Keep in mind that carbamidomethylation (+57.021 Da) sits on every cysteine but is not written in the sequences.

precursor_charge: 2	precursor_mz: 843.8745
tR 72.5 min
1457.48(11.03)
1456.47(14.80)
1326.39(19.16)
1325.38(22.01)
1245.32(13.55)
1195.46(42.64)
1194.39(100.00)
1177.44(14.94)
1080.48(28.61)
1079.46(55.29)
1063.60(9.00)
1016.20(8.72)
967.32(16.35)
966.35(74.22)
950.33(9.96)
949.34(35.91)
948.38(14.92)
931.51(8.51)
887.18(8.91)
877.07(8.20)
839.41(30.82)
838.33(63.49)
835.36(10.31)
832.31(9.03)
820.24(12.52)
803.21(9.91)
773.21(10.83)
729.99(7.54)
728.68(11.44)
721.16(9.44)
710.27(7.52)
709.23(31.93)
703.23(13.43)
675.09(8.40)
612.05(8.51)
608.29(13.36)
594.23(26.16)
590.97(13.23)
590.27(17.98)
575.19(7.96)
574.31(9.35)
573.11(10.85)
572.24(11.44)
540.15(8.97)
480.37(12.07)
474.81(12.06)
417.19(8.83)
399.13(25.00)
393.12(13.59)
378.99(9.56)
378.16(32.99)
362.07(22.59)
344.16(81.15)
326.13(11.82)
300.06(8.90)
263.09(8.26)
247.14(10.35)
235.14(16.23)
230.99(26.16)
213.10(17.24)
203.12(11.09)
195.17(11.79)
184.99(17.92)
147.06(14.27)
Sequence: ETMMDLQEDNSFVK (99%)
Mods: none
Error: +4.0 ppm
Backbone bonds with an ion: 10 of 13
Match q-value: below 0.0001
Organism: Filifactor alocis
Precursor neutral mass: 1685.734 Da
Order not shown by the fragments: E1-T2, N10-S11, F12-V13
Fragment assignments: 147.06 = y1 | 393.12 = y3 | 594.23 = y5 | 709.23 = y6 | 838.33 = y7 | 966.35 = y8 | 1079.46 = y9 | 540.15 = y9(2+) | 1194.39 = y10 | 1325.38 = y11 | 1456.47 = y12 | 728.68 = y12(2+) | 230.99 = b2 | 362.07 = b3 | 721.16 = b6 | 948.38 = y8-H2O | 949.34 = y8-NH3 | 474.81 = y8-H2O(2+) | 1177.44 = y10-NH3 | 344.16 = b3-H2O | 703.23 = b6-H2O | 832.31 = b7-NH3 | 203.12 = a2 | 710.27 = y6 13C | 839.41 = y7 13C | 950.33 = y8-NH3 13C | 967.32 = y8 13C | 1080.48 = y9 13C | 1195.46 = y10 13C | 1326.39 = y11 13C | 1457.48 = y12 13C

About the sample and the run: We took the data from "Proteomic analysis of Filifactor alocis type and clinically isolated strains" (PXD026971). Derived from Filifactor alocis. Sample details: material: cells; medium: fastidious anaerobe agar; time: 3 days; extract: tryptic digest (PreOmics iST). Proteolysis: trypsin. MS instrument: Orbitrap Fusion | fragmentation: HCD. Fragment masses are of low resolution, good to about 0.5 m/z.